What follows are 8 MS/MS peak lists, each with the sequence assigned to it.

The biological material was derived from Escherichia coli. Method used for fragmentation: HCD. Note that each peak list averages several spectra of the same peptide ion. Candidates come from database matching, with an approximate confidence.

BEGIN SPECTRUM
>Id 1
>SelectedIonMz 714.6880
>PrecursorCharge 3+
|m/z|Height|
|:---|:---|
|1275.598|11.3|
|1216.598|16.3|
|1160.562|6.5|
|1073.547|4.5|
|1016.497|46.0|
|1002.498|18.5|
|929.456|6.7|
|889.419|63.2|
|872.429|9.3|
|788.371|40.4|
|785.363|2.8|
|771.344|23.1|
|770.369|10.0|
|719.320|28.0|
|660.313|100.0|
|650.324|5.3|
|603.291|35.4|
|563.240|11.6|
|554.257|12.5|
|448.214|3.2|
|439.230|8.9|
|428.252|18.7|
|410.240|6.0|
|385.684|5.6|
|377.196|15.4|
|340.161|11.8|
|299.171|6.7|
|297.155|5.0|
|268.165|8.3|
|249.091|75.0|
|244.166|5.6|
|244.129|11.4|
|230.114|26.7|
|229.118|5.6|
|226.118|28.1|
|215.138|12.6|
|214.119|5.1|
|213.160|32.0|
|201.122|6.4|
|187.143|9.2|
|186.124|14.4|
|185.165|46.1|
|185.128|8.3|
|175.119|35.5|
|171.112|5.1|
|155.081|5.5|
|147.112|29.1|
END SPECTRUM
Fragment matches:
int(GP)	155.081
y1	175.119
int(AL)	185.128
int(LT-28)	187.143
a2	201.122
int(LT)	215.138
int(PQ)	226.118
b2	229.118
int(TQ)	230.114
int(DK)	244.129
int(APQ)	297.155
y3	377.196
y7-18^2	385.684
b4-18	410.240
b4	428.252
y5	603.291
y6	660.313
y7-17	771.344
y7	788.371
y8	889.419
y9	1002.498
y10	1073.547
y11	1160.562
y12	1275.598
Putative IDs: {"IDKAPQN(+0.98)VDSALTQGPEMAR": "99%"}
Protein's organism: Escherichia coli
Residues the ladder does not order: I1-D2, K3-A4, P5-V8, P16-E17, M18-A19

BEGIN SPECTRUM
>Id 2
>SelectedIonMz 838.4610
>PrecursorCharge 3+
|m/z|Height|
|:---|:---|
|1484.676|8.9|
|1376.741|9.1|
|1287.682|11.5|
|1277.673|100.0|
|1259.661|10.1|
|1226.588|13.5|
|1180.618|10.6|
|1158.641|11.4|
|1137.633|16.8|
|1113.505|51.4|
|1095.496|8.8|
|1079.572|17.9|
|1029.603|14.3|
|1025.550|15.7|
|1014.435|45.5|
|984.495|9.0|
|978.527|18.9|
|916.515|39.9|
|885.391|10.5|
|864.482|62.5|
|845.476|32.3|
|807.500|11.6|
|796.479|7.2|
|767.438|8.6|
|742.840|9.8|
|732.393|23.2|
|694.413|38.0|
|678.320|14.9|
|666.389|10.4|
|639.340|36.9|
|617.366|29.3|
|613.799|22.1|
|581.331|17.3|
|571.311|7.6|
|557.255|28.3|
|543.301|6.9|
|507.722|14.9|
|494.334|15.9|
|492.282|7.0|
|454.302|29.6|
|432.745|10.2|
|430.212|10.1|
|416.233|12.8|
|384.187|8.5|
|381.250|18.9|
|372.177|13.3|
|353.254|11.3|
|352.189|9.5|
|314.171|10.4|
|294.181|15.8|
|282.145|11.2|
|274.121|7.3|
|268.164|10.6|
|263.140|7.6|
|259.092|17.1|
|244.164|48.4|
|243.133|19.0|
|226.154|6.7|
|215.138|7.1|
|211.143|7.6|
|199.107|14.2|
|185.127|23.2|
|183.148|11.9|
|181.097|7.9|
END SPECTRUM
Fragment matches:
b2	185.127
int(PIG)	268.164
y2	294.181
b3	314.171
int(PIGI)	381.250
int(C(+57.02)GIV)	430.212
y8^2	432.745
int(PIGII)	494.334
int(PTSTAI)	571.311
b6	581.331
y12^2	639.340
b7	694.413
b8	807.500
y8	864.482
y9	978.527
y10	1079.572
b11	1137.633
y11	1180.618
y12-18	1259.661
y12	1277.673
y13	1376.741
Putative IDs: {"IAEPIGIIC(+57.02)GIVPTTNPTSTAIFK": "99%"}
Protein's organism: Escherichia coli
Residues the ladder does not order: I1-A2, P4-G6, C9-I11, P17-I22, F23-K24

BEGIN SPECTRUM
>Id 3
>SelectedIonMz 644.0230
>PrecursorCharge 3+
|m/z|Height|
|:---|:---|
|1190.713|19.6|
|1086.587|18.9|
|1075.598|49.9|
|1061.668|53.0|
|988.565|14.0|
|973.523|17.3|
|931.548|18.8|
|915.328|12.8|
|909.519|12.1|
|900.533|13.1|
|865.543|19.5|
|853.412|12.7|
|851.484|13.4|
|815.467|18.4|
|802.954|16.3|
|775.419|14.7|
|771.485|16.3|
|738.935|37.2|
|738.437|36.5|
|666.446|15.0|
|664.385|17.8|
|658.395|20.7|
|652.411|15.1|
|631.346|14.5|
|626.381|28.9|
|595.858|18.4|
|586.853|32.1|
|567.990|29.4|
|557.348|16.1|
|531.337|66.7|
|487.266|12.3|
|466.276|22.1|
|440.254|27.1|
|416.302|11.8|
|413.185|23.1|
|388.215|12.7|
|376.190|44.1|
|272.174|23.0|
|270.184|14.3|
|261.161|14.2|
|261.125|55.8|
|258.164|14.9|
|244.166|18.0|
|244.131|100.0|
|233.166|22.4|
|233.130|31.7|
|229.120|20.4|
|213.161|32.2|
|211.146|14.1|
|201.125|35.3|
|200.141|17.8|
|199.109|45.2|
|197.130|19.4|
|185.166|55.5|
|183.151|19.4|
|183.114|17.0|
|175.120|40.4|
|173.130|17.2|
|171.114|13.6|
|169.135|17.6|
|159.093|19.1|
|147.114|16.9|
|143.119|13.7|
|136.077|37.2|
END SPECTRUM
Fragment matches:
imm W	159.093
y1	175.120
y3-17^2	200.141
a2	201.125
b2	229.120
int(PEW)	413.185
y3	416.302
y9^2	531.337
y14^3	567.990
y10-18^2	586.853
y10^2	595.858
y5	666.446
y12^2	738.437
y12^2 M+1	738.935
y13^2	802.954
y14^2	851.484
y7	865.543
y9	1061.668
y10	1190.713
Putative IDs: {"IDPEWVEPVAQHLIKR": "99%"}
Protein's organism: Escherichia coli
Residues the ladder does not order: I1-D2, W5-V6, P8-V9, A10-Q11, H12-L13, I14-K15

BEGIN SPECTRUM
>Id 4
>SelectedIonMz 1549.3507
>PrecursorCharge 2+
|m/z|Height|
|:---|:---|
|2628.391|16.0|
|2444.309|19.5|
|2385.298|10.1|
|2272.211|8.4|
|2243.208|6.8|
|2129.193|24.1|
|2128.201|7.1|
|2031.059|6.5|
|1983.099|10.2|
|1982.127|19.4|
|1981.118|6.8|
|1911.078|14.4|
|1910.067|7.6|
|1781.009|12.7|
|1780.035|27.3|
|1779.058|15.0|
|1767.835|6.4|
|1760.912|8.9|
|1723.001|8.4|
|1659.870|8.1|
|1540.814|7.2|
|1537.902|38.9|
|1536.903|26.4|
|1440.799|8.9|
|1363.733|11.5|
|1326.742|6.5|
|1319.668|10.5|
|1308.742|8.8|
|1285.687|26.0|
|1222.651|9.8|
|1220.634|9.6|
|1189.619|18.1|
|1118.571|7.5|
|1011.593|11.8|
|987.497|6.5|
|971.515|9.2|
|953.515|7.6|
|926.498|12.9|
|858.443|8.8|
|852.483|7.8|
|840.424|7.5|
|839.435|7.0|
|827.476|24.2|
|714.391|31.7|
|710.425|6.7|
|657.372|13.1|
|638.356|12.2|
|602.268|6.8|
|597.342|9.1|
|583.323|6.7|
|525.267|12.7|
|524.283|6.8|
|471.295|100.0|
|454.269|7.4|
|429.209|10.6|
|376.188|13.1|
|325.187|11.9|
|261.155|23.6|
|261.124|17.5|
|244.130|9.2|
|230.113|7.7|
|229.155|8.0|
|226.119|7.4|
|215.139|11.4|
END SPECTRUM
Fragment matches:
y2-17	244.130
y2	261.155
int(PIN)	325.187
int(DIF)	376.188
y4-17	454.269
y4	471.295
b6-18	524.283
b6-17	525.267
int(PIMAIA)	597.342
b7-17	638.356
y5	657.372
y6	714.391
y7	827.476
b9-18	839.435
b9-17	840.424
b10-17	953.515
b20^2	987.497
y9	1011.593
b13	1319.668
y12	1326.742
y14	1536.903
y14 M+1	1537.902
precursor-17^2	1540.814
y17	1779.058
y17 M+1	1780.035
y17 M+2	1781.009
y18	1910.067
y18 M+1	1911.078
y19	1981.118
y20	2128.201
Putative IDs: {"IAATNAISDIFAMGGKPIMAIAILGWPINK": "90%"}
Protein's organism: Escherichia coli
Residues the ladder does not order: I1-I10, G14-K16, P17-I18, M19-A20, A22-I23, P27-I28, N29-K30

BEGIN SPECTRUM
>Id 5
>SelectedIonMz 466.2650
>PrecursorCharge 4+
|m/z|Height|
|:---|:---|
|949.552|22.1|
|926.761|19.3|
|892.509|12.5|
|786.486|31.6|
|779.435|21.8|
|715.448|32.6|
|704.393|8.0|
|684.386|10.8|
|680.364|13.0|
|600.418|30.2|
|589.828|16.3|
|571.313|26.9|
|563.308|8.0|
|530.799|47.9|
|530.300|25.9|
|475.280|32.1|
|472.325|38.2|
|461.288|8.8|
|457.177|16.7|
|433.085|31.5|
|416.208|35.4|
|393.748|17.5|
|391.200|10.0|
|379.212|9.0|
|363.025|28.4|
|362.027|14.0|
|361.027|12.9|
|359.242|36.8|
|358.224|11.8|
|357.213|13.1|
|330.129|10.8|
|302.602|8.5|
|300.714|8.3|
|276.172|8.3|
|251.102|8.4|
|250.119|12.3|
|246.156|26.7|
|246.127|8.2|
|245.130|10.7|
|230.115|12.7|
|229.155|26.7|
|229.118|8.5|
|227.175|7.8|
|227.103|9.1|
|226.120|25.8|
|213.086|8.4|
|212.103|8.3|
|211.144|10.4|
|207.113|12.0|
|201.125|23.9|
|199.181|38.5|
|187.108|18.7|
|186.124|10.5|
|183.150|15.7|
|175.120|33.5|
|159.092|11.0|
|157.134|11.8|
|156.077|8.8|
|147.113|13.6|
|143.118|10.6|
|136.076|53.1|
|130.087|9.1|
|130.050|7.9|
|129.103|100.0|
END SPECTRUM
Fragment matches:
imm Y	136.076
y1	175.120
int(LI-28)	199.181
int(DL-28)	201.125
int(TQ-18)	212.103
int(LI)	227.175
int(DL)	229.118
int(TQ)	230.115
y2	246.156
y5^2	300.714
int(DVD)	330.129
b3	357.213
y6^2	358.224
y3	359.242
y7^2	393.748
y4	472.325
y8^2	475.280
y9-18^2	530.300
y9-17^2	530.799
b15^3	563.308
b5	571.313
y10^2	589.828
y5	600.418
b6	684.386
y6	715.448
y7	786.486
y8	949.552
Putative IDs: {"IKDVDLTQYADKLIAR": "99%"}
Protein's organism: Escherichia coli
Residues the ladder does not order: I1-D3, V4-D5, T7-Q8

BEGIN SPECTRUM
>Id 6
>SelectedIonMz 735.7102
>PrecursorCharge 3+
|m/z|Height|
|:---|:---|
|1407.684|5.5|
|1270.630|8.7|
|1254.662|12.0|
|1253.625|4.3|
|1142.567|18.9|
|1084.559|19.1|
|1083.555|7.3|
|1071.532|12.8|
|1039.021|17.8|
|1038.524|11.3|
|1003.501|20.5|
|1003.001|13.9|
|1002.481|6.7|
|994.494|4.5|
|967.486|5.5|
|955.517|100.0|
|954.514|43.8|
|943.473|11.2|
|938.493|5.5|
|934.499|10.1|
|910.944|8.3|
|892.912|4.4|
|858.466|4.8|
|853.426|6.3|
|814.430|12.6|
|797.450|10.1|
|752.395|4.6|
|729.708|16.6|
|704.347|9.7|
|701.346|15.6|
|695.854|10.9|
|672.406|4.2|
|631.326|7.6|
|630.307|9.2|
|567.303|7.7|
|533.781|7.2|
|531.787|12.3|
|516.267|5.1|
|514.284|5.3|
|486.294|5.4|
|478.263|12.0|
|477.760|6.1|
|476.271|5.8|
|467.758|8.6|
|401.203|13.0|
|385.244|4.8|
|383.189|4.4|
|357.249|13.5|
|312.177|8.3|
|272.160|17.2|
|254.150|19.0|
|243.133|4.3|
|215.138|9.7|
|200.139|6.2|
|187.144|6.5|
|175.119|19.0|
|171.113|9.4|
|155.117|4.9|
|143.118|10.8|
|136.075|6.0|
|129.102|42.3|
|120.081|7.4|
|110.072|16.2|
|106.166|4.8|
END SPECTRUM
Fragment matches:
imm H	110.072
imm F	120.081
y1	175.119
b2	200.139
b3-17	254.150
y2	312.177
y4	516.267
y5	630.307
y6	701.346
y12^2	704.347
precursor-18^3	729.708
y7	814.430
y8	943.473
y18-18^2	994.494
y18^2	1003.501
y19^2	1039.021
y9	1071.532
y10	1142.567
y11	1270.630
y12	1407.684
Putative IDs: {"KAAIDN(+0.98)AIHQAQELANGFHR": "99%"}
Protein's organism: Escherichia coli
Residues the ladder does not order: A3-I8, G17-F18

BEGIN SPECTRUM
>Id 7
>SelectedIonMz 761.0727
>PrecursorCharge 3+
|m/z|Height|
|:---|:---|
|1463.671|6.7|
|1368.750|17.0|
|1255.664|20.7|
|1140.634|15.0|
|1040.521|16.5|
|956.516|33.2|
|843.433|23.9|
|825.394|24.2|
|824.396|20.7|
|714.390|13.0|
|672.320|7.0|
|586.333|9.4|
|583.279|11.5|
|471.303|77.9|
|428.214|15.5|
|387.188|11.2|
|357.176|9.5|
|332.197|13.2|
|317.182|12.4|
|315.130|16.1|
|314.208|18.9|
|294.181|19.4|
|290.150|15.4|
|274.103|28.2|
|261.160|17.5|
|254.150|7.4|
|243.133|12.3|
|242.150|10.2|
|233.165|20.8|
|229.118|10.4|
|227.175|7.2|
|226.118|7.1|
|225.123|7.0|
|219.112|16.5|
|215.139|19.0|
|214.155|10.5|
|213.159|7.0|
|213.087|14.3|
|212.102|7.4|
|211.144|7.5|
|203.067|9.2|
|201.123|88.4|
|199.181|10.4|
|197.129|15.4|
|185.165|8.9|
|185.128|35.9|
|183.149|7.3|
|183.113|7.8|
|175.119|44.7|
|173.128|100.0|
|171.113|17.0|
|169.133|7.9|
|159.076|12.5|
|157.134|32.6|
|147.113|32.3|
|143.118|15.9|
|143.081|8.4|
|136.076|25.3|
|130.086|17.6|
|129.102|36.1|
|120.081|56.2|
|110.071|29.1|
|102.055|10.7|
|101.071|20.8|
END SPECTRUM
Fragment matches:
imm Q	101.071
imm E	102.055
a2	157.134
y1	175.119
b2	185.128
int(SDA)	274.103
int(ADQ)	315.130
int(DQI)	357.176
int(ISDA)	387.188
b4	428.214
y4	471.303
y5	586.333
y6	714.390
y7	843.433
y8	956.516
y10	1140.634
y11	1255.664
y12	1368.750
Putative IDs: {"IADQISDAVLDAILEQDPKAR": "99%"}
Protein's organism: Escherichia coli
Residues the ladder does not order: I1-A2, D3-Q4, I5-V9, A12-I13, P18-A20

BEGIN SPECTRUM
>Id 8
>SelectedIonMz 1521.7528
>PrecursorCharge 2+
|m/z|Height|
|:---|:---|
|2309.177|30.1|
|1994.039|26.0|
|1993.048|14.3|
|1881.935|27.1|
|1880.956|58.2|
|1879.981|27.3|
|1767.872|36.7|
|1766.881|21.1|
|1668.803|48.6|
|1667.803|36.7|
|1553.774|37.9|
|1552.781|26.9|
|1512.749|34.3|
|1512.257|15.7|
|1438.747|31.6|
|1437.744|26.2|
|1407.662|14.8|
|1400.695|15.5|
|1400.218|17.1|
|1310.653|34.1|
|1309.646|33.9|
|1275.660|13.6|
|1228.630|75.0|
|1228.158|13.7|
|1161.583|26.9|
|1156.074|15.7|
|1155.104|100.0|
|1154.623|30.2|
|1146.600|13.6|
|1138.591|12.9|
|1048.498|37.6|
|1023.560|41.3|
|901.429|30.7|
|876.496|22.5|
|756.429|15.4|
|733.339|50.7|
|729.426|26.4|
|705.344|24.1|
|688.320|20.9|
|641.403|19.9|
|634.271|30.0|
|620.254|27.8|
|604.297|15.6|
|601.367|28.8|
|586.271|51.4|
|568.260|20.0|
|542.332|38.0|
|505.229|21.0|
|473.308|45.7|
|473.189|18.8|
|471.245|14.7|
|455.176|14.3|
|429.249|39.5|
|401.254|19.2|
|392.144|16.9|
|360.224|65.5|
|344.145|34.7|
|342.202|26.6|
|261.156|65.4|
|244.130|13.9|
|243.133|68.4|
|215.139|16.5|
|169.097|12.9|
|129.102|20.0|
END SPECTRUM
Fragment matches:
y1-18	129.102
a2	215.139
b2	243.133
y2-17	244.130
y2	261.156
b3	342.202
int(VED)	344.145
y3	360.224
int(EDF)	392.144
int(PAFI)	429.249
b4	471.245
int(EVED)	473.189
y4	473.308
int(PAFIL)	542.332
b5-18	568.260
b5	586.271
y5	601.367
int(PAFILV)	641.403
a6	705.344
b6	733.339
b8	901.429
b9	1048.498
b10	1161.583
y24^2	1400.695
precursor-18^2	1512.749
y16	1881.935
Putative IDs: {"IEVEDFPAFILVDDKGN(+0.98)DFFQ(+0.98)QIVNK": "85%"}
Protein's organism: Escherichia coli
Residues the ladder does not order: I1-E2, P7-A8, L11-Q21, N25-K26